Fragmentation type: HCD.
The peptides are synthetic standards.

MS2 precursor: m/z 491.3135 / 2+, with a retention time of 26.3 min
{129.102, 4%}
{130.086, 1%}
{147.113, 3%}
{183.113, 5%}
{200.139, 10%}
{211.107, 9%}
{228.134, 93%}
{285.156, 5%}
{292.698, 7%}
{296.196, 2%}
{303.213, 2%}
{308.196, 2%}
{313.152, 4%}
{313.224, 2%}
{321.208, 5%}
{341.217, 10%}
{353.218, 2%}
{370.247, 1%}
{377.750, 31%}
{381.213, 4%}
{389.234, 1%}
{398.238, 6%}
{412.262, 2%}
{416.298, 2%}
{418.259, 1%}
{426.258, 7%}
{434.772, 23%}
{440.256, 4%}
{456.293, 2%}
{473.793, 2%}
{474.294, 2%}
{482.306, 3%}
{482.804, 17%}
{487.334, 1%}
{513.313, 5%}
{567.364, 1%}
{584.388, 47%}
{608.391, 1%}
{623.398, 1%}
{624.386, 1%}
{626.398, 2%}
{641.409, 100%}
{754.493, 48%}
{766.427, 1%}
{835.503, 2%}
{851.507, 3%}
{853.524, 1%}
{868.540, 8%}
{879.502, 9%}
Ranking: {"LNIGPAIRK": "99%"}
PTMs: none
Chemical formula: C44H80N14O11
Explained intensity: 90%
Peak assignments: 641.409 y6+ | 228.134 b2+ | 754.493 y7+ | 584.388 y5+ | 377.750 y7++ | 434.772 y8++ | 482.804 precursor-NH3++ | 200.139 a2+ | 341.217 b3+ | 211.107 b2-NH3+ | 868.540 y8+ | 292.698 y5++ | 426.258 y8-NH3++ | 398.238 b4+ | 285.156 internal NIG | 321.208 y6++ | 129.102 y1-H2O+ | 381.213 b4-NH3+ | 851.507 y8-NH3+ | 482.306 precursor-H2O++ | 147.113 y1+ | 303.213 y2+ | 313.224 a3+ | 416.298 y3+ | 624.386 y6-NH3+ | 487.334 y4+ | 418.259 b8++ | 370.247 a4+ | 567.364 y5-NH3+ | 130.086 y1-NH3+